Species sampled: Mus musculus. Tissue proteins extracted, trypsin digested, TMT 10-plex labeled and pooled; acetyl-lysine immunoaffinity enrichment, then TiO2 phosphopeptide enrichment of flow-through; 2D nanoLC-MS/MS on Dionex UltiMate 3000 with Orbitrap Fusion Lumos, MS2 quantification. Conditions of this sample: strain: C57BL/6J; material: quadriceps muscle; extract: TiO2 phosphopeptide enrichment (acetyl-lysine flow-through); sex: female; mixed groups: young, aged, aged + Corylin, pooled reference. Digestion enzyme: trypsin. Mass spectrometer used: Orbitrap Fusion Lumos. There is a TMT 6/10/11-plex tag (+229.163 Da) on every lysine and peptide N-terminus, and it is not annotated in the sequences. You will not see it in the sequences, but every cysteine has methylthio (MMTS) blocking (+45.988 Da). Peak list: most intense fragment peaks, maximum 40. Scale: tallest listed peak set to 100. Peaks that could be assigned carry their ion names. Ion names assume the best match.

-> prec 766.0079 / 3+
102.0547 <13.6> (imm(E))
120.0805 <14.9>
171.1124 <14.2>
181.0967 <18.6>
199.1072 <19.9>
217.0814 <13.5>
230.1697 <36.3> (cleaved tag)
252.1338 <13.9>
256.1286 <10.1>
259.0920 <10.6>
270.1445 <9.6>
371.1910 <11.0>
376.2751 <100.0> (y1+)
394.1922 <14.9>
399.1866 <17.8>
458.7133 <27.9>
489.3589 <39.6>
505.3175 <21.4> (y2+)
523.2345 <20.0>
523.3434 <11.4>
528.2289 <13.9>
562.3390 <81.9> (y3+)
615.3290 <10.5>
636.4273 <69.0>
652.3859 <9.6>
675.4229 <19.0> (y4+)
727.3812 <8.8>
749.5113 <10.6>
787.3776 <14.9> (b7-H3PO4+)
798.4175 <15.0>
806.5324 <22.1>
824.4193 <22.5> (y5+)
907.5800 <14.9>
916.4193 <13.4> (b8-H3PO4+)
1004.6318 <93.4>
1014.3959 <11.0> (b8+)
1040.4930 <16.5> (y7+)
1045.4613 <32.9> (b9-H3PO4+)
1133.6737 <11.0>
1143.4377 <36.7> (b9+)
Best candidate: ATGS[+79.9663]GSDEEISECLGEK
Posterior probability: 0.45
Other possibilities: ATGSGS[+79.9663]DEEISECLGEK, 0.40; AT[+79.9663]GSGSDEEISECLGEK, 0.15
Organism: Mus musculus